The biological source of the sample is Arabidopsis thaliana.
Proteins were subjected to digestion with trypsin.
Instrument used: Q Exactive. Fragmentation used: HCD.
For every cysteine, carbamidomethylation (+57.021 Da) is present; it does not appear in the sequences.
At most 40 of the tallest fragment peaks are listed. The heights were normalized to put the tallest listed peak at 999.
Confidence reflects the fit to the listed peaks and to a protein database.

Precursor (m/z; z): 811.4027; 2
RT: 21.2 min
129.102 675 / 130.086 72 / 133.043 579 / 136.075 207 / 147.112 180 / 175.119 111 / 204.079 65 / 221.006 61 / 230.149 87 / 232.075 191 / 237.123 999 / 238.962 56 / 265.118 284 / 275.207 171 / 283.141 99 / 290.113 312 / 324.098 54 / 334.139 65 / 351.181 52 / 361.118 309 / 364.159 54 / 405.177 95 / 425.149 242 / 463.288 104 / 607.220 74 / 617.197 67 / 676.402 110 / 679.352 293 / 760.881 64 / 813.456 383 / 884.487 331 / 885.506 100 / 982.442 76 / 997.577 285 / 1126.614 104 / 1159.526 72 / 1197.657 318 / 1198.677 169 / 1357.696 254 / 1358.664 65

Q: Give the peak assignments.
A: [(147.112, "y1 +K"), (275.207, "y2 +K"), (463.288, "y4 +ST"), (676.402, "y6 +NV"), (813.456, "y7 +H"), (884.487, "y8 +A"), (997.577, "y9 +I"), (1126.614, "y10 +E"), (1197.657, "y11 +A"), (1357.696, "y12 +C"), (679.352, "y12++"), (760.881, "y13++ +Y"), (265.118, "b2 +TY"), (425.149, "b3 +C"), (1159.526, "b10"), (129.102, "y1-H2O"), (130.086, "y1-NH3"), (607.220, "b5-H2O"), (237.123, "a2"), (204.079, "int CA-CO"), (230.149, "int TK"), (232.075, "int CA"), (324.098, "int YC"), (361.118, "int CAE"), (133.043, "imm(C(cam))"), (136.075, "imm(Y)")]

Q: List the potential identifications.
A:
  TYCAEIAHNVSTKK - 0.99

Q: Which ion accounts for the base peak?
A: Ion: a2. m/z: 237.123. Corresponds to the first 2 residues (TY), charge 1+, minus CO.

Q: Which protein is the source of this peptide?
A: Large ribosomal subunit protein eL32z (RPL32A, P49211), residues 92 to 105.